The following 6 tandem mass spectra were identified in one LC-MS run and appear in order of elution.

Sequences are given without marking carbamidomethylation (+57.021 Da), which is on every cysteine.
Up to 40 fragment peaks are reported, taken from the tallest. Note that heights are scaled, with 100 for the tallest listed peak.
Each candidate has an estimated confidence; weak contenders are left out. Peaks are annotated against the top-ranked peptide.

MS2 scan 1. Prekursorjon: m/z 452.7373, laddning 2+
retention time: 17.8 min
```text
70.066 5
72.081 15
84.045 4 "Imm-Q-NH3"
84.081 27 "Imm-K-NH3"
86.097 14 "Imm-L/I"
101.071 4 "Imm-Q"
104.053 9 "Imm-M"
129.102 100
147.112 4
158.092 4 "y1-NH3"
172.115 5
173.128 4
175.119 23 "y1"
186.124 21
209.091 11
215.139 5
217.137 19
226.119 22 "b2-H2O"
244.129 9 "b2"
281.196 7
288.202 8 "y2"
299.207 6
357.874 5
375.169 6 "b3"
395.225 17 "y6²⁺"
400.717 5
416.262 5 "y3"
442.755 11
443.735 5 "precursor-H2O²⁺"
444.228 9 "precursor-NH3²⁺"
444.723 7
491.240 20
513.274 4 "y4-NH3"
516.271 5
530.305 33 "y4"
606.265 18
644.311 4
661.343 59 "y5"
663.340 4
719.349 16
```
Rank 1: DKMNQLR
Confidence: 99%
Modified residues: none
Precursor error: +0.5 ppm
Protein: Lysine--tRNA ligase (lysS, A0ABN3ZEX4)
Species: Bacillus atrophaeus
Precursor neutral mass: 903.460 Da

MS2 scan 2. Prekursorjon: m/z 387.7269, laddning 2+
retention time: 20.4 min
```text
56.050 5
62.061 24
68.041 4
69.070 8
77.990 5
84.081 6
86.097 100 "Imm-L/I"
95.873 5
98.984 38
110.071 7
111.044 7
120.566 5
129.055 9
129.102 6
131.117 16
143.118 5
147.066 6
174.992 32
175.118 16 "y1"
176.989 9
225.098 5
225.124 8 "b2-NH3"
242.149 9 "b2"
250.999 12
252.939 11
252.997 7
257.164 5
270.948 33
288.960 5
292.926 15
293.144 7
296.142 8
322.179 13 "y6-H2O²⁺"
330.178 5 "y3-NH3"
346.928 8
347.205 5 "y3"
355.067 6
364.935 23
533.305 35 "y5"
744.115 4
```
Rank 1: IQSVTAR
Confidence: 90%
Modified residues: none
Precursor error: -0.4 ppm
Protein: Ferredoxin--NADP reductase (BATR1942_20295, A0ABN3ZGN2)
Species: Bacillus atrophaeus
Precursor neutral mass: 773.439 Da

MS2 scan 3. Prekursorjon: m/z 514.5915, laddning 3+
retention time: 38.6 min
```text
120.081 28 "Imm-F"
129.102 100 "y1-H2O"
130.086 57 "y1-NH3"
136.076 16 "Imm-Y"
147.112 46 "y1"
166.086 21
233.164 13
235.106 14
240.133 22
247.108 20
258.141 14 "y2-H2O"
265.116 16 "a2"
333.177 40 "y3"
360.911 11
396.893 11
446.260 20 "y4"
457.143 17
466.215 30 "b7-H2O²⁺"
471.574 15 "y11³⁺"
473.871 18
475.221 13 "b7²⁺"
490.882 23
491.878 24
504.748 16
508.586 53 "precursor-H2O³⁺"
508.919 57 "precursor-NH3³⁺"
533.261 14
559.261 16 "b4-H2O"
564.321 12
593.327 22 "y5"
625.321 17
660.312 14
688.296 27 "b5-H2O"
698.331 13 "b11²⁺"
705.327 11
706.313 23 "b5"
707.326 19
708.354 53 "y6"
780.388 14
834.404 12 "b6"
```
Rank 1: EYRQEKDFLGEK
Confidence: 99%
Modified residues: none
Precursor error: +0.3 ppm
Protein: Aspartate ammonia-lyase (BATR1942_10070, A0ABM5LYH3)
Species: Bacillus atrophaeus
Precursor neutral mass: 1540.753 Da

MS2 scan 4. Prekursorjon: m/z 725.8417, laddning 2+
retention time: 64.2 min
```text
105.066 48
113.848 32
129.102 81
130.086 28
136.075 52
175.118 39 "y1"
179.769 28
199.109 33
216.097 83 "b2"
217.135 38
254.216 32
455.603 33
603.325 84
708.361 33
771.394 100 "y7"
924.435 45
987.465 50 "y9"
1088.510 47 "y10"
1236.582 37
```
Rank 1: SQFTSEPAEDLAR
Confidence: 90%
Modified residues: none
Precursor error: -3.3 ppm
Protein: Aspartate aminotransferase family protein (BATR1942_08590, A0ABN3Z9A9)
Species: Bacillus atrophaeus
Precursor neutral mass: 1449.669 Da

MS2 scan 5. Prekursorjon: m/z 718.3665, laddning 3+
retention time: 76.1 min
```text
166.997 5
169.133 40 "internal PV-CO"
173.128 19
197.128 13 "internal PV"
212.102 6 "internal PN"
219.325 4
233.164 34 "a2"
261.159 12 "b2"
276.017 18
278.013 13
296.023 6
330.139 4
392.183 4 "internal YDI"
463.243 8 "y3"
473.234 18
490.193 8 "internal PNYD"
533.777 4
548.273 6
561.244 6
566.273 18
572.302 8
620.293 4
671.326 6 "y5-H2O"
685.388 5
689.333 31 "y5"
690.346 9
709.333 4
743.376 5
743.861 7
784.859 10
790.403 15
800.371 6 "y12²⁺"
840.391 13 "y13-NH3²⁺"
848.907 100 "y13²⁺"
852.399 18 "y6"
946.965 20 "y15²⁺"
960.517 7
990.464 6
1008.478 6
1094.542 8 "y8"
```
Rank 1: LFPVPNYDINKYPECRK
Confidence: 90%
Modified residues: only the fixed ones
Precursor error: +0.1 ppm
Protein: CotJC protein (BATR1942_10415, A0ABM5LYM1)
Species: Bacillus atrophaeus
Precursor neutral mass: 2152.078 Da

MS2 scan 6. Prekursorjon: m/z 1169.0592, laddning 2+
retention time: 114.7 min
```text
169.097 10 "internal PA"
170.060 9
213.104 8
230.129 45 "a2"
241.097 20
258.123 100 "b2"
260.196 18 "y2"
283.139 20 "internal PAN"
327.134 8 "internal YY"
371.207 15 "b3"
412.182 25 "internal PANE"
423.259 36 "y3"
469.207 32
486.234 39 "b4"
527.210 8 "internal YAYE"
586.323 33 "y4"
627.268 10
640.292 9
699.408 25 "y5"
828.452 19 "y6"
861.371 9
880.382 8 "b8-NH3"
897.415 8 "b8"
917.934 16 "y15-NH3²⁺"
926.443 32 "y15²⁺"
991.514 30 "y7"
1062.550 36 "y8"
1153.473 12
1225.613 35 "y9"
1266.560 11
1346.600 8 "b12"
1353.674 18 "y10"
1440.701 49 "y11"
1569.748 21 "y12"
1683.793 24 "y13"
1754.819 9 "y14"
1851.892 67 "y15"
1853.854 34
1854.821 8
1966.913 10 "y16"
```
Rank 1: WALDPANESQYAYELYYIK
Confidence: 99%
Modified residues: none
Precursor error: +1.6 ppm
Protein: Oligopeptide ABC transporter (Binding lipoprotein) (BATR1942_03350, A0ABM5LUU7)
Species: Bacillus atrophaeus
Precursor neutral mass: 2336.104 Da

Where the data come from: Origin (species): Bacillus atrophaeus ATCC 9372. The sample: strain: ATCC 9372; material: spores; extract: SDS-PAGE single band, trypsin digest. Peptides were produced with trypsin as the protease. These spectra were measured on Q Exactive HF.